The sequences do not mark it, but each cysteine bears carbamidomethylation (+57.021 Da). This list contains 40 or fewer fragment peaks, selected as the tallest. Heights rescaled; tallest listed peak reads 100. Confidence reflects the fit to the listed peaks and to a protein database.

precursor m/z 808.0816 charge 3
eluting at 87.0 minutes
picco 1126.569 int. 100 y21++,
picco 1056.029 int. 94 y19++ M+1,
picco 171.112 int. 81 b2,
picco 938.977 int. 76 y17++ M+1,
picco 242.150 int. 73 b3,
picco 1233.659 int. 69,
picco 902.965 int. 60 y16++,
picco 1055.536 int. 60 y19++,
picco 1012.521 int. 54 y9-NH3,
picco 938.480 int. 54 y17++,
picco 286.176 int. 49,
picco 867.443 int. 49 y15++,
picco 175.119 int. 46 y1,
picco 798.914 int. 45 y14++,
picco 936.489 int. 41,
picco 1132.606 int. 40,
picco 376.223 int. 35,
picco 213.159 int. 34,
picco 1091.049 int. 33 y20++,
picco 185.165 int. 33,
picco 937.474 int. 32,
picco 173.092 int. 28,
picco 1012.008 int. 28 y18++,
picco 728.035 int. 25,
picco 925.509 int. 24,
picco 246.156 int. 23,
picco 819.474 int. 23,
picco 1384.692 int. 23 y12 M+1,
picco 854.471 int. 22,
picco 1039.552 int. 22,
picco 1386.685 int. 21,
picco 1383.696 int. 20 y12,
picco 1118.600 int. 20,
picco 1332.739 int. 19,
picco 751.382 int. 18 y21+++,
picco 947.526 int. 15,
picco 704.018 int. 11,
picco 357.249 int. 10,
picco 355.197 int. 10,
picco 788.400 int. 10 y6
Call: AVAASFAAHGRPQEAGLAQVWER
P(correct): 99%
Modifications: none | Molecular formula: C107H164N34O31 | Error: -3.0 ppm | Intensity explained: 60% | Bond coverage: 11 of 22 | Protein: ATPase AAA-type core domain-containing protein (SPO3323, Q5LN89) | Protein positions: 494-516 | Taxon: Ruegeria pomeroyi | Order taken from the database: A1-V2, G10-R11, P12-L17, A18-E22

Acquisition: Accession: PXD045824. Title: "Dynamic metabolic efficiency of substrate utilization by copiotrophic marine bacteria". Species in the dataset: Alteromonas macleodii and Ruegeria pomeroyi DSS-3. Sample conditions: strain: DSS-3; material: cells; medium: acetate. Proteolytic enzyme: trypsin. The data come from Orbitrap Fusion.